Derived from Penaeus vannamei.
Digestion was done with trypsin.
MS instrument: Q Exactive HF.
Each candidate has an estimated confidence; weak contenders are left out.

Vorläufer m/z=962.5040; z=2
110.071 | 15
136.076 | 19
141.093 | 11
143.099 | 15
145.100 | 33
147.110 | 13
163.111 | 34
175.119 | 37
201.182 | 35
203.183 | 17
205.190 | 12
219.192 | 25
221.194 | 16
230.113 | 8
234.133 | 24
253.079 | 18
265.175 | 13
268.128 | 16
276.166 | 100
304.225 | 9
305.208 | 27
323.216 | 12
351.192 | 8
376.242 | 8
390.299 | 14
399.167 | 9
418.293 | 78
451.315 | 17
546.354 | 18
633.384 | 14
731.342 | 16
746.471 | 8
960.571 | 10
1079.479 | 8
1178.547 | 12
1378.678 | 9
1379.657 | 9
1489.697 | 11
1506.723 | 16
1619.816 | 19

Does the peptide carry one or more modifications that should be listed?
Yes, record an iTRAQ 8-plex tag on the N-terminus and carbamidomethylation on C10.

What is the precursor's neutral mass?
Using (m/z − 1.00728) × 2, the mass is 1922.993 Da.

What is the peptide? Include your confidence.
[+304.2054]-IQSIVDSNLC[+57.0215]VDTR (very high, 99%)

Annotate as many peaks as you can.
y1 = 175.119, y2 = 276.166, a1 = 390.299, b1 = 418.293, b2 = 546.354, b3 = 633.384, b4 = 746.471, b6 = 960.571, y9 = 1079.479, y10 = 1178.547, y13-NH3 = 1489.697, y13 = 1506.723